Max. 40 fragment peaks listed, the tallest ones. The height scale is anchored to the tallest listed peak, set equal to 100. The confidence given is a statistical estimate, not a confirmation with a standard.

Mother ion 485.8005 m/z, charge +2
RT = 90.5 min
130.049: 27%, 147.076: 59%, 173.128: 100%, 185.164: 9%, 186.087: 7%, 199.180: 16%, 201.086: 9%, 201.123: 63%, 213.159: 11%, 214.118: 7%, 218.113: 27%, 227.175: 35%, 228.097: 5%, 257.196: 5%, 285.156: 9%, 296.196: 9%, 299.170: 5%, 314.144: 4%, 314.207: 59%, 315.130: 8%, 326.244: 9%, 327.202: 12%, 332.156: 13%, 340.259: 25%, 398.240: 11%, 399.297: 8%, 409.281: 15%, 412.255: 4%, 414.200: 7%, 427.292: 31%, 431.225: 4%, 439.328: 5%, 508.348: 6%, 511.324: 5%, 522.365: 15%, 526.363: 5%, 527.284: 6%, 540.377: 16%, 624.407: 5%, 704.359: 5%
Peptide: TVLILVNAQ [secure, 99%]
Modifications: none
Chemical formula: C44H79N11O13
Calculated mass: 969.5859 Da
Share of listed intensity explained: 94%
Backbone bonds with an ion: 7 of 8
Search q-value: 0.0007
Measured neutral mass: 969.586 Da
Order taken from the database: T1-V2
Fragment matches: y1-NH3 at 130.049, y1 at 147.076, a2 at 173.128, internal-VL-CO at 185.164, internal-NA at 186.087, internal-LI-CO at 199.180, y2-NH3 at 201.086, b2 at 201.123, internal-VL at 213.159, internal-VN at 214.118, y2 at 218.113, internal-LI at 227.175, internal-VNA at 285.156, b3-H2O at 296.196, y3-H2O at 314.144, b3 at 314.207, y3-NH3 at 315.130, internal-VLI at 326.244, internal-LVN at 327.202, y3 at 332.156, internal-LIL at 340.259, internal-LVNA at 398.240, a4 at 399.297, b4-H2O at 409.281, y4-NH3 at 414.200, b4 at 427.292, y4 at 431.225, internal-VLIL at 439.328, b5-H2O at 522.365, y5-NH3 at 527.284, b5 at 540.377

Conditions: Sample source (organism): Staphylococcus aureus. Protease: trypsin. Run on Orbitrap Fusion Lumos.